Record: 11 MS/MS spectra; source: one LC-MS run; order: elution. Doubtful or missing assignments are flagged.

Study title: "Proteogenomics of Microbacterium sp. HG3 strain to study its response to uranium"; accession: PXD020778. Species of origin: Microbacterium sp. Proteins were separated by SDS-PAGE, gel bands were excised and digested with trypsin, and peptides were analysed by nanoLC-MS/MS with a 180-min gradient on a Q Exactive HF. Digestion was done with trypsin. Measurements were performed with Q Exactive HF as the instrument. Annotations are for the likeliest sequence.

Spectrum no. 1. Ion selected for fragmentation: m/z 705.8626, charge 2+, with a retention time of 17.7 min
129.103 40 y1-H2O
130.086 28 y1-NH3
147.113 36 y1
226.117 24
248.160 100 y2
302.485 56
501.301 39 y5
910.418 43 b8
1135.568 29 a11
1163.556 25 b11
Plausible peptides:
  DMAHRGELPGVTK [probable]
Precursor error: +1.5 ppm

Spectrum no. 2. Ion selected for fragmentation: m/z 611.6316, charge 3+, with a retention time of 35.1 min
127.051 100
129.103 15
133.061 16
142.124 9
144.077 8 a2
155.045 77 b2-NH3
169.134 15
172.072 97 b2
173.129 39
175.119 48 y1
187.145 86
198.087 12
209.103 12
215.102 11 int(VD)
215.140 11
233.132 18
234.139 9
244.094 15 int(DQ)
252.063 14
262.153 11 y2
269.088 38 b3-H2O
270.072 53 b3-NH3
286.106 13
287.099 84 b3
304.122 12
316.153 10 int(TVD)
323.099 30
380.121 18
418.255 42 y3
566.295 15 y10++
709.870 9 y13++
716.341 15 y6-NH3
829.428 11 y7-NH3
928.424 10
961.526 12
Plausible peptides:
  GNDQSTVDVALEADRSR [probable]
Precursor error: +3.8 ppm

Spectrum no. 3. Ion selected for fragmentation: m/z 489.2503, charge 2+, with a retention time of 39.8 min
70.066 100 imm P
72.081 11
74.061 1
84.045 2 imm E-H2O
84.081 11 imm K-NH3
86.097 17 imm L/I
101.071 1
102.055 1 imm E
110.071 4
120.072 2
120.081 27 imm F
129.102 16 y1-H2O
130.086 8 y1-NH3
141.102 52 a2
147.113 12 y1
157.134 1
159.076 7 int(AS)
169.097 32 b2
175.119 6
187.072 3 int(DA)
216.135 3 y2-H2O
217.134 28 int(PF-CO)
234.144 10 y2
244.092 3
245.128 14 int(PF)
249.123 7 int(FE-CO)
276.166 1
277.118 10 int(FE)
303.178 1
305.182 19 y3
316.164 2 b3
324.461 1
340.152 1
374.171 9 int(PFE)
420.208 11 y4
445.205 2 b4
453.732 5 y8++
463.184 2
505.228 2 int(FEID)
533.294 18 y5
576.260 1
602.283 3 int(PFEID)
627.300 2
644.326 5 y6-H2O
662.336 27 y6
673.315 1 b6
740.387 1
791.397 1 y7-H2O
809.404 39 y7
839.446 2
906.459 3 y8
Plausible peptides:
  APFEIDASK [secure]
Precursor error: -0.5 ppm

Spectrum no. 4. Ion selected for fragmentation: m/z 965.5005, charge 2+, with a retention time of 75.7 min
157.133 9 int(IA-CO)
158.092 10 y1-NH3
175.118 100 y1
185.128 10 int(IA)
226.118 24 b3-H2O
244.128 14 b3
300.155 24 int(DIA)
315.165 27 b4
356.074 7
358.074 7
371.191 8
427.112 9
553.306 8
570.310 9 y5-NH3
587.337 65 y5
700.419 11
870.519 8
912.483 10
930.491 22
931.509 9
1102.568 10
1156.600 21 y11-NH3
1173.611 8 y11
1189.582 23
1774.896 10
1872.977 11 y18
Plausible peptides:
  GSVAVDDIATTVVDAANRR [probable]
Precursor error: -2.7 ppm

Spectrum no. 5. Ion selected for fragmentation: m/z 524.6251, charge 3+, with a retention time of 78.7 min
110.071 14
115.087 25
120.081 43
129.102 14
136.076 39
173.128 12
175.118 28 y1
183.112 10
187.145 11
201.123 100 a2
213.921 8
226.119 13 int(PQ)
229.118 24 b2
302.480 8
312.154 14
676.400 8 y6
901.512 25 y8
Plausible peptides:
  DIEVTIPQSTVTLR [probable]
Precursor error: -2.0 ppm

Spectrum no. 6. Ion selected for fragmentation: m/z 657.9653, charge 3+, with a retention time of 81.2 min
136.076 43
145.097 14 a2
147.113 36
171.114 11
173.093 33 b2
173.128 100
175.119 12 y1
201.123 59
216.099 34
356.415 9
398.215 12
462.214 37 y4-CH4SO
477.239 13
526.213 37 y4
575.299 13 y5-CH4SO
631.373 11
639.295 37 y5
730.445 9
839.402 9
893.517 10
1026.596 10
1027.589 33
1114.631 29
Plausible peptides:
  TAVDGINDMSESLLGM[+15.9949]M[+15.9949]R [probable]
Precursor error: -0.3 ppm

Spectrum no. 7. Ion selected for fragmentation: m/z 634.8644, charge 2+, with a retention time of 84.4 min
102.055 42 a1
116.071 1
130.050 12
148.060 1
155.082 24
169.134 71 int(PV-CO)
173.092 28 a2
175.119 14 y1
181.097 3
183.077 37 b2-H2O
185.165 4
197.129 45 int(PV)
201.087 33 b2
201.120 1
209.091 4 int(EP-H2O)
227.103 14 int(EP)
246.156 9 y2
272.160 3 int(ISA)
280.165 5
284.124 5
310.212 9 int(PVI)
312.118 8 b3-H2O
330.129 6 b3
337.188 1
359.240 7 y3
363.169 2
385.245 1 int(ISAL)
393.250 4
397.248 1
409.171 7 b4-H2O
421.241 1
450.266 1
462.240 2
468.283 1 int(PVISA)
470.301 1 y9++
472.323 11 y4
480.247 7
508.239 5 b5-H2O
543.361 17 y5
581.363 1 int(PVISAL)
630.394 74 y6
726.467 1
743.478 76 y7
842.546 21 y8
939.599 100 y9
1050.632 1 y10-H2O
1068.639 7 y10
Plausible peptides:
  EAEPVISALLAR [secure]
Precursor error: +0.5 ppm

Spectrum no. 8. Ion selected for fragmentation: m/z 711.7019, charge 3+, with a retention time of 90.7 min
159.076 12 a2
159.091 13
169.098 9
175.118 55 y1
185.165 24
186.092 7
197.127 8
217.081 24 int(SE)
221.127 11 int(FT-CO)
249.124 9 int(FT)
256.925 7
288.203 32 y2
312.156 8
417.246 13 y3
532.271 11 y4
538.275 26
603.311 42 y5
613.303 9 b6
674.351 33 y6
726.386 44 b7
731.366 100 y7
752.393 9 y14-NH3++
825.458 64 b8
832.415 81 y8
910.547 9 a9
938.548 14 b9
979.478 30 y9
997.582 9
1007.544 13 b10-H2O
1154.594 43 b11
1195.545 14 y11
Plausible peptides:
  ADNRGVLVLSEFTGAADELR [secure]
Precursor error: -1.1 ppm

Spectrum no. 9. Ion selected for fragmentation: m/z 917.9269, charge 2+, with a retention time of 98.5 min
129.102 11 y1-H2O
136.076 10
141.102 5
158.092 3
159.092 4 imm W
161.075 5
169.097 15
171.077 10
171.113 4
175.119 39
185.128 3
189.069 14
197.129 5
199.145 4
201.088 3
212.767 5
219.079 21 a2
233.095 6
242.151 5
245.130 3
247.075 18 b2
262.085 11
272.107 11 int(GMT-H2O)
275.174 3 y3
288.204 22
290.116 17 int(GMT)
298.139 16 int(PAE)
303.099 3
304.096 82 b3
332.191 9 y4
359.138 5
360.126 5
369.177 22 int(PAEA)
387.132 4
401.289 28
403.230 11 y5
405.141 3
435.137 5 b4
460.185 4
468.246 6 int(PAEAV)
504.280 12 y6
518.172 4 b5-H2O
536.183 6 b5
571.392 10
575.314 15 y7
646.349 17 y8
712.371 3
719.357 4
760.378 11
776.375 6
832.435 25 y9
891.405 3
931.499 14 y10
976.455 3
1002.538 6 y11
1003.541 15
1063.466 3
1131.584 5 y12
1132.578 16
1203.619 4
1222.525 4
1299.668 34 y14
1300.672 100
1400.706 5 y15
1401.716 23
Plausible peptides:
  DMGMTPAEAVWAATAGGAK [secure]
Precursor error: +0.2 ppm

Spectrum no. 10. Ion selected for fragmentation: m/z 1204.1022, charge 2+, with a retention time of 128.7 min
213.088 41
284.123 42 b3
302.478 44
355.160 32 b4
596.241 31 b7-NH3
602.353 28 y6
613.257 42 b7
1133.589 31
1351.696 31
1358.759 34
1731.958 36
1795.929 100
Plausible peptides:
  APDASGNPYLAFAAQLM[+15.9949]AGLDGIK [uncertain]
  APDASGNPYLAFAAQLM[+15.9949]AGIDGIK [outside chance]

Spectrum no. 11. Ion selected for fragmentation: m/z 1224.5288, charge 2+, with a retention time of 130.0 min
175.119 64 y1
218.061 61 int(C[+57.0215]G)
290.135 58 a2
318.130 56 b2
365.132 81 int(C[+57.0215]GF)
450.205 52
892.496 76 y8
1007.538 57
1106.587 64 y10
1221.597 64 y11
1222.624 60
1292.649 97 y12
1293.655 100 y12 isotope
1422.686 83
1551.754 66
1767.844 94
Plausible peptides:
  WMC[+57.0215]GFDTEEADVDAFVAELSR [probable]
Precursor error: +0.9 ppm